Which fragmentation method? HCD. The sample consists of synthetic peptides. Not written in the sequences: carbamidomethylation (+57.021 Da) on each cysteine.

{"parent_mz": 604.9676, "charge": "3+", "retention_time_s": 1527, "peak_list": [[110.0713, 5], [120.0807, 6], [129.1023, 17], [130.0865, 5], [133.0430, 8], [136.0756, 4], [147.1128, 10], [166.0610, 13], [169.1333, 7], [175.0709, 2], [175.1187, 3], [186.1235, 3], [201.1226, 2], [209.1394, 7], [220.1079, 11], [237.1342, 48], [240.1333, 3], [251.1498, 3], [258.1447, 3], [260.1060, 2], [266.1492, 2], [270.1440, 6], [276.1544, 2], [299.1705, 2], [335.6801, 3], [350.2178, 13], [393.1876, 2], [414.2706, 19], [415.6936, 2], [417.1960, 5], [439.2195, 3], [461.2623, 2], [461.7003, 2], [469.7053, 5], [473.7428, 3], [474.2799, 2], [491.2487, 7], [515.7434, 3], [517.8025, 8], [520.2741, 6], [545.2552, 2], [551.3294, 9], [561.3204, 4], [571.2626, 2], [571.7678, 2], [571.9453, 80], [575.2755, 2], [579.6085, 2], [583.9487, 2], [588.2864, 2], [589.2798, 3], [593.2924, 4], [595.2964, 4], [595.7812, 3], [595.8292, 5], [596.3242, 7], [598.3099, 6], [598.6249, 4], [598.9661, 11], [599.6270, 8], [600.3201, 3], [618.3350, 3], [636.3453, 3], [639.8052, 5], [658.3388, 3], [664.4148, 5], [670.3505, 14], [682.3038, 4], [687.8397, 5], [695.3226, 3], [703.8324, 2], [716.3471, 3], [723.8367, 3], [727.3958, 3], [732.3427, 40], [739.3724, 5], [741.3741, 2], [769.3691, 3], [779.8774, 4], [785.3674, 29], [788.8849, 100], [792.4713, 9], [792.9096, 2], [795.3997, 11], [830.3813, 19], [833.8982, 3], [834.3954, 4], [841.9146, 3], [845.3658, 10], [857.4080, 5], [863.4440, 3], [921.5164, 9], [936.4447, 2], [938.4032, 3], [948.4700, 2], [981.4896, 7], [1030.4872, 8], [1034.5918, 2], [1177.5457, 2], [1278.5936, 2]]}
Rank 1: VHIGQTFGKYNEYEK
Match confidence: 99%
Lower-ranked matches: none found
Precursor error: -1.8 ppm | Intensity explained: 57% | Observed mass: 1811.881 Da | Residues whose order the peaks leave open: G8-K9, N11-E12
Peaks accounted for: y13^2 788.8849, y14^3 571.9453, b2 237.1342, y12^2 732.3427, y1-H2O 129.1023, b3 350.2178, prec-H2O^3 598.9661, y1 147.1128, y6 845.3658, y8 1030.4872, a2 209.1394, imm. F 120.0807, imm. H 110.0713, y14^2 857.4080, y10^2 639.8052, y1-NH3 130.0865, b12^2 687.8397, y5 682.3038, imm. Y 136.0756, b14^2 iso1 834.3954, y13-H2O^2 779.8774, b6 636.3453, internal-HI 251.1498, y8^2 515.7434, y2-H2O 258.1447, b13^2 769.3691, y11-NH3^2 695.3226, internal-GK 186.1235, y9^2 589.2798, y12-NH3^2 723.8367, b14^2 833.8982, b6-H2O 618.3350, y3 439.2195, y2 276.1544, internal-IGQ 299.1705, y11^2 703.8324, y9 1177.5457, y10 1278.5936